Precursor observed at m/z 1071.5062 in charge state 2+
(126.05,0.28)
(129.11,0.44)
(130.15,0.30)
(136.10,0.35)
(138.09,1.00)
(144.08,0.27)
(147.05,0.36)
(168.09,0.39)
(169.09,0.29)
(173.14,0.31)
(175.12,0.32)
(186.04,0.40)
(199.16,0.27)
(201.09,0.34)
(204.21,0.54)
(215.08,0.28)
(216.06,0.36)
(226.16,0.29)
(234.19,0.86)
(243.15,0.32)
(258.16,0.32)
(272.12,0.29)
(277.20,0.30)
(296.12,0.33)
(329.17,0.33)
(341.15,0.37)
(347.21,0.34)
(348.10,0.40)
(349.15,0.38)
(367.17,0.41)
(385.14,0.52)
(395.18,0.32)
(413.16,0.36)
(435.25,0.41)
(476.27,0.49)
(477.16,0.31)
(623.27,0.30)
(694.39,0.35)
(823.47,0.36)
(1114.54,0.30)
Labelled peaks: y1 +K = 147.05; y2 +S = 234.19; y3 +I = 347.21; y4 +E = 476.27; y5 +F = 623.27; y6 +A = 694.39; y7 +E = 823.47; y9 +YQ = 1114.54; b4 = 413.16; y1-H2O = 129.11; b3-H2O = 296.12; b4-H2O = 395.18; imm Y = 136.10
Rank 1: (-17.03)-QTTVSNSQQAYQEAFEISK [firm, 99%]
Chemical formula: C92H140N24O35
Theoretical neutral mass: 2140.9913 Da
Precursor error: +3.1 ppm
Explained intensity: 34%
Protein match: 14-3-3 protein beta/alpha (Ywhab, Q9CQV8)
Species: Mus musculus
Precursor neutral mass: 2140.998 Da

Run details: In terms of species, the sample is from Mus musculus. Instrument of acquisition: Orbitrap Fusion Lumos. The fragment scans are low resolution (about ±0.5 m/z).